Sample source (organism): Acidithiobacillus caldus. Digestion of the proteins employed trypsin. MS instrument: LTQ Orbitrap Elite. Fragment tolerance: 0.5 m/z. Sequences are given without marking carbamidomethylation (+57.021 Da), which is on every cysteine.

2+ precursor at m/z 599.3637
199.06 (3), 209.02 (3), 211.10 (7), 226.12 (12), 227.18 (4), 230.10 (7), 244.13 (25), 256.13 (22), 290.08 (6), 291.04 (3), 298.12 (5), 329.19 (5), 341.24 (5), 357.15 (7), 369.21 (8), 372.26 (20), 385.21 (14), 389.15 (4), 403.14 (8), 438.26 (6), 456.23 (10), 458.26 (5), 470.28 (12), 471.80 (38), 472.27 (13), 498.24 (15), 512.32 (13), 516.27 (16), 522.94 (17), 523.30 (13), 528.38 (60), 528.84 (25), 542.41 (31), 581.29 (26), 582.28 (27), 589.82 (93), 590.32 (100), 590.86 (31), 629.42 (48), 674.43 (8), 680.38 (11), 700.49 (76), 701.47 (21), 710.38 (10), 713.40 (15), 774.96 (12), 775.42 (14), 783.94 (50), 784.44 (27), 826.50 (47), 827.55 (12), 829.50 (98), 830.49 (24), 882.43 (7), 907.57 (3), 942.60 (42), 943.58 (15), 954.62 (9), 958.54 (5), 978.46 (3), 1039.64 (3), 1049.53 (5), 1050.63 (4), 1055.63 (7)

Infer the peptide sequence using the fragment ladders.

Taking the precursor at m/z 599.3637 with its charge of 2+, we get a neutral mass of 1196.713 Da.

y series, read from the C-terminus, starting from water plus a proton (19.018):
y2 244.13: +225.11 = a gap that may be K/Q + P (this step gives no order)
y3 372.26: +128.13 = K/Q
y5 542.41: +170.15 = a gap that may be A + V, or G + L/I (this step gives no order)
y6 629.42: +87.01 = S
y7 700.49: +71.07 = A
y8 829.50: +129.01 = E
y9 942.60: +113.10 = L/I
y10 1055.63: +113.03 = L/I
Delta mass, final y ion to intact peptide (MH+): 142.09 = tentatively A + A

b ladder as read from the N-terminus, with a proton (1.007) as the base:
b? 256.13: +255.12 = a gap that may be R + V (this step gives no order)
b? 369.21: +113.08 = L/I
b? 498.24: +129.03 = E
b? 713.40: +215.16 = a gap that may be K/Q + S, or N + T (this step gives no order)
b? 826.50: +113.10 = L/I
b? 954.62: +128.12 = K/Q
Delta mass, final b ion to full peptide (MH+ minus water): 225.09 = a gap that may be K/Q + P (this step gives no order)

Joining the ladders at b 713.40 and y 542.41: 57.08 = G

Putting the steps together: [142.09]LLEASGL(K/Q)[225.11]. This is not a full sequence. L is written for L/I.

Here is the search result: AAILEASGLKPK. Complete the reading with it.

AA accounts for the 142.09 gap (calc. 142.074).
PK accounts for the 225.11 gap (calc. 225.148).
Peptide mass: 1196.713 Da (calculated).

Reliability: firm, 99%
Peak labels: {"226.12": "y2-H2O", "244.13": "y2", "256.13": "b3", "341.24": "a4", "369.21": "b4", "372.26": "y3", "470.28": "a5", "471.80": "y9 2+", "498.24": "b5", "528.38": "y10 2+", "542.41": "y5", "590.32": "p-H2O 2+", "629.42": "y6", "700.49": "y7", "701.47": "y7 M+1", "713.40": "b8", "826.50": "b9", "827.55": "b9 M+1", "829.50": "y8", "830.49": "y8 M+1", "942.60": "y9", "943.58": "y9 M+1", "954.62": "b10", "1055.63": "y10"}